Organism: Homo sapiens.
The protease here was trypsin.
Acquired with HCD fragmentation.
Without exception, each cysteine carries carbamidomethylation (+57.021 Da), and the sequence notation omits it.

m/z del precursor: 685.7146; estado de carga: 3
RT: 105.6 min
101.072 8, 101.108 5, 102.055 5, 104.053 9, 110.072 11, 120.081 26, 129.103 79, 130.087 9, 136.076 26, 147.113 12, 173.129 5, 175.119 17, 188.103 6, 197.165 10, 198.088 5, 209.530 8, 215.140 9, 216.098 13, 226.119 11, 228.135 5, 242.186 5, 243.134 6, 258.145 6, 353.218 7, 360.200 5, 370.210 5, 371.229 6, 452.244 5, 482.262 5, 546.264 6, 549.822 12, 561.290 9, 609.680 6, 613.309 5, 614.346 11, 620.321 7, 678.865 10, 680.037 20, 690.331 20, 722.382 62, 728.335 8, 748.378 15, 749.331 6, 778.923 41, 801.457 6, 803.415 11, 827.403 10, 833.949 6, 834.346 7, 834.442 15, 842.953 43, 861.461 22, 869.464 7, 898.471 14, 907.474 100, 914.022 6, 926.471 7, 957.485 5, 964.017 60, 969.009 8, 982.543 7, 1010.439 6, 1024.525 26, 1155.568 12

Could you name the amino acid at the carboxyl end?
R (arginine).

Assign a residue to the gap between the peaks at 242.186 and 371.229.
Subtraction gives 129.043, which matches the residue mass of glutamate (E) (129.043).

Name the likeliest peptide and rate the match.
KLEQLSEEVLAIRGENAR
P(correct): 99%

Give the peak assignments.
imm. Q: 101.07
a1+: 101.11
imm. E: 102.06
y1+: 175.12
internal-LE-CO: 215.14
b2+: 242.19
internal-LE: 243.13
b3-H2O+: 353.22
y3+: 360.20
b3+: 371.23
b4-NH3+: 482.26
y5+: 546.26
y10++: 549.82
y11++: 614.35
y12++: 678.87
parent-NH3+++: 680.04
y13++: 722.38
y14++: 778.92
y15-H2O++: 833.95
y15-NH3++: 834.44
y15++: 842.95
y8-NH3+: 869.46
y16-H2O++: 898.47
y16++: 907.47
b8+: 957.49
y17++: 964.02
y9-NH3+: 982.54

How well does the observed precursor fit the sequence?
Against the calculated m/z of 685.7113, the error is +4.8 ppm.

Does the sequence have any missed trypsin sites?
2, C-terminal to K1 and R13.